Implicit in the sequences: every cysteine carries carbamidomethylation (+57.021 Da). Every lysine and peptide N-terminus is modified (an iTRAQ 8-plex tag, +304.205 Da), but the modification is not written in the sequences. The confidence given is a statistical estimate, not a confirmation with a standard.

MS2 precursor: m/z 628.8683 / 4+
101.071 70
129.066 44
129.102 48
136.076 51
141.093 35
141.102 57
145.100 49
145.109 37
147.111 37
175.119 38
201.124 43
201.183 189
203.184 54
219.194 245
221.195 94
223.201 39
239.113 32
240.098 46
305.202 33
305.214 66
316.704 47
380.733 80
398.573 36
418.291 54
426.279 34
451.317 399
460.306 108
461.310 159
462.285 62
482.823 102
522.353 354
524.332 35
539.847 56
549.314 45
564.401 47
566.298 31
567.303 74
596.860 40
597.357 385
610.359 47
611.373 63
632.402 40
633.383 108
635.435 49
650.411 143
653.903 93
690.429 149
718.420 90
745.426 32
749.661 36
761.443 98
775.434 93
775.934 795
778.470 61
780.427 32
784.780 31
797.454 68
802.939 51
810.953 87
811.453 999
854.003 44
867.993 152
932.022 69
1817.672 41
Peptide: NKLNDLEDALQQAK (99%)
PTMs: only the fixed ones; Elemental formula: C88[13C]21H186N29[15N]3O34; Calculated mass: 2511.4425 Da; Mass error: +0.6 ppm; Share of listed intensity explained: 60%; Backbone bonds with an ion: 12 of 13; Observed mass: 2511.444 Da; Stretches of unproven order: N1-K2
Interpreted peaks: Q immonium (101.071), cleaved tag (305.214), b(2)++ (426.279), y(1) (451.317), b(3)++ (482.823), y(2) (522.353), b(4)++ (539.847), b(5)++ (597.357), y(3)-H2O (632.402), y(3)-NH3 (633.383), y(3) (650.411), b(6)++ (653.903), b(7)++ (718.420), y(4)-NH3 (761.443), b(8)++ (775.934), y(4) (778.470), b(9)-NH3++ (802.939), b(9)++ (811.453), b(10)++ (867.993), b(11)++ (932.022)

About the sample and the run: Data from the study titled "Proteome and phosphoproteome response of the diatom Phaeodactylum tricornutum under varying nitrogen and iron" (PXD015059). organism=Phaeodactylum tricornutum. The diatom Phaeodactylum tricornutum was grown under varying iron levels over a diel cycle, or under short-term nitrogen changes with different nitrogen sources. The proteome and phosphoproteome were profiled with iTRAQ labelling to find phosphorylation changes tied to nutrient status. The sample: material: cells; fraction: fraction 1. Mass spectrometer used: LTQ Orbitrap Velos.